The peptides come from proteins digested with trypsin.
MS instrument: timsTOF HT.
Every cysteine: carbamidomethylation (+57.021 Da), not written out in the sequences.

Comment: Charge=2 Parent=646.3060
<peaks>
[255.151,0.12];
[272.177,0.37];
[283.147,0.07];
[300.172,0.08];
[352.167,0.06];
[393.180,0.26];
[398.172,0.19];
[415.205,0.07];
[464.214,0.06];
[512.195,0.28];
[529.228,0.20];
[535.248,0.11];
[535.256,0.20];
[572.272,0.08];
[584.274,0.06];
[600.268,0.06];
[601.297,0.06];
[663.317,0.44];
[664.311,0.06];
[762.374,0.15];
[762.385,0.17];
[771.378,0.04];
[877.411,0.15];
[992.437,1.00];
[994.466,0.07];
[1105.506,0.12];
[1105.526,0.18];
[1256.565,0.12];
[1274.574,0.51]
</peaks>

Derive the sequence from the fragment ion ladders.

Precursor neutral mass is 1290.597 Da (m/z 646.3060, charge state 2+).

We read the y series from the C-terminus, starting from water plus a proton (19.018):
y? 393.180: +374.162 = a stretch of undetermined residues
y? 464.214: +71.034 = A
y? 535.256: +71.042 = A
y? 663.317: +128.061 = Q
y? 762.385: +99.068 = V
y? 877.411: +115.026 = D
y? 992.437: +115.026 = D
y? 1105.526: +113.089 = L/I
Last y -> MH+ (whole peptide): 186.08 = W

b series (read from the N-terminus; start 1.007, a proton):
b2 300.172: +299.165 = a gap that fits L/I + W (order open)
b3 415.205: +115.033 = D

Result: WLDDVQAA<gap 374.162>, incomplete where a mass is shown. Any L could be I.

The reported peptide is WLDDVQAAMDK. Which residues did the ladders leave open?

374.162: MDK, 374.162 by calculation
Whole peptide: calculated 1290.591 Da, measured 1290.597.

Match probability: 99%
Assignments: {"y3 +MDK": 393.180, "y4 +A": 464.214, "y5 +A": 535.256, "y6 +Q": 663.317, "y7 +V": 762.385, "y8 +D": 877.411, "y9 +D": 992.437, "y10 +L": 1105.526, "b2 +WL": 300.172, "b3 +D": 415.205, "a2": 272.177}